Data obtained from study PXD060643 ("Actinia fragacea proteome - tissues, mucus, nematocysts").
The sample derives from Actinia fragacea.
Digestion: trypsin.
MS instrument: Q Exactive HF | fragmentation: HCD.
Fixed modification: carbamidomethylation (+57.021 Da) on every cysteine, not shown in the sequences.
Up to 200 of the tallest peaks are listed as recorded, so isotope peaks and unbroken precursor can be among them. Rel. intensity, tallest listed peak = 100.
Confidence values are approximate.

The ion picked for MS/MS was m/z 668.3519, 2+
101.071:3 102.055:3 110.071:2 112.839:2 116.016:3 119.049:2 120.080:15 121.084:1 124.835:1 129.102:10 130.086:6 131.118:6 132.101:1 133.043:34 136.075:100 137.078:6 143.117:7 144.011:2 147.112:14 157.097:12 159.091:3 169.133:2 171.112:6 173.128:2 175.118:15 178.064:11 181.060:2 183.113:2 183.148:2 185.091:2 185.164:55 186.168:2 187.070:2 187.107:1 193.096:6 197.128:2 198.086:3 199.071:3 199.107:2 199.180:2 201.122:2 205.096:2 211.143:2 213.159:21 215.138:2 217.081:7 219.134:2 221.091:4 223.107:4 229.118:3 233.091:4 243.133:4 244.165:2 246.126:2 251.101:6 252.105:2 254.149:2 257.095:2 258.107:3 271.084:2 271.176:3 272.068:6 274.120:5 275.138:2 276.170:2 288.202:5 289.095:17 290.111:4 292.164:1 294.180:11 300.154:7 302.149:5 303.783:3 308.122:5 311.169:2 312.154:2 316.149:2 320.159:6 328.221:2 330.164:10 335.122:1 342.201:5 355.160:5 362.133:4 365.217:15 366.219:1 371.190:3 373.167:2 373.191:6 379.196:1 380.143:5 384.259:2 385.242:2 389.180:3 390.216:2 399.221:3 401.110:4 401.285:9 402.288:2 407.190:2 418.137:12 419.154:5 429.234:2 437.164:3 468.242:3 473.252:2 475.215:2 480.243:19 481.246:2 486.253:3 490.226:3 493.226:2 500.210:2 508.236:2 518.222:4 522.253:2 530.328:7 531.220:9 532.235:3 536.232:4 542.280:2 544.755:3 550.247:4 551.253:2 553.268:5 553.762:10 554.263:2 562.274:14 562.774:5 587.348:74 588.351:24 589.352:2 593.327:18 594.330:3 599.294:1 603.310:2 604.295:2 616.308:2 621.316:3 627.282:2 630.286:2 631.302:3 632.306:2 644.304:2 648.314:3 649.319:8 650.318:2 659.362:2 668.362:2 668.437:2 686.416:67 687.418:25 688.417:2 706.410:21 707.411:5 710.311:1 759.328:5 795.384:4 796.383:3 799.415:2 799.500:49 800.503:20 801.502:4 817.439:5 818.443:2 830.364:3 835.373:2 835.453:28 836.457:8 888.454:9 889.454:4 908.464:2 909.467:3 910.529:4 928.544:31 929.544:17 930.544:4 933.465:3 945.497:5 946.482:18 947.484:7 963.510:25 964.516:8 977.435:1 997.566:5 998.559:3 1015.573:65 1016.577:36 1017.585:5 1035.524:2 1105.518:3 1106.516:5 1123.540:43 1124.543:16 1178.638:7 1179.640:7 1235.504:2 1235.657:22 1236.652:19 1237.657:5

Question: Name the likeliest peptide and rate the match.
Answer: VLCQELLDAFK
Est. probability: 0.99

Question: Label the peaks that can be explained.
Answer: 101.07 = Q immonium, 102.06 = E immonium, 120.08 = F immonium, 121.08 = F immonium iso1, 129.10 = y1-H2O+, 130.09 = y1-NH3+, 133.04 = C(cam) immonium, 147.11 = y1+, 185.16 = a2+, 186.17 = a2+ iso1, 213.16 = b2+, 276.17 = y2-H2O+, 294.18 = y2+, 300.15 = int. LDA, 342.20 = int. LLD, 365.22 = y3+, 366.22 = y3+ iso1, 371.19 = int. QEL, 373.19 = b3+, 418.14 = int. CQE, 473.25 = y8-H2O++, 480.24 = y4+, 481.25 = y4+ iso1, 531.22 = int. LCQE, 553.27 = y9-H2O++, 553.76 = y9-NH3++, 554.26 = y9-NH3++ iso1, 562.27 = y9++, 562.77 = y9++ iso1, 593.33 = y5+, 594.33 = y5+ iso1, 630.29 = b5+, 706.41 = y6+, 707.41 = y6+ iso1, 817.44 = y7-H2O+, 818.44 = y7-H2O+ iso1, 835.45 = y7+, 836.46 = y7+ iso1, 945.50 = y8-H2O+, 946.48 = y8-NH3+, 947.48 = y8-NH3+ iso1, 963.51 = y8+, 964.52 = y8+ iso1, 1106.52 = y9-NH3+, 1123.54 = y9+, 1124.54 = y9+ iso1

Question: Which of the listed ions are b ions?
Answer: b2, b3 and b5.

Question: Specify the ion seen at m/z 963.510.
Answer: Identity of m/z 963.510: y8+ - the last 8 residues (QELLDAFK), charge 1+.

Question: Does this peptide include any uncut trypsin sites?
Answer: Zero.

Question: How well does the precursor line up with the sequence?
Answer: Calculated m/z 668.3525 implies an error of -0.9 ppm.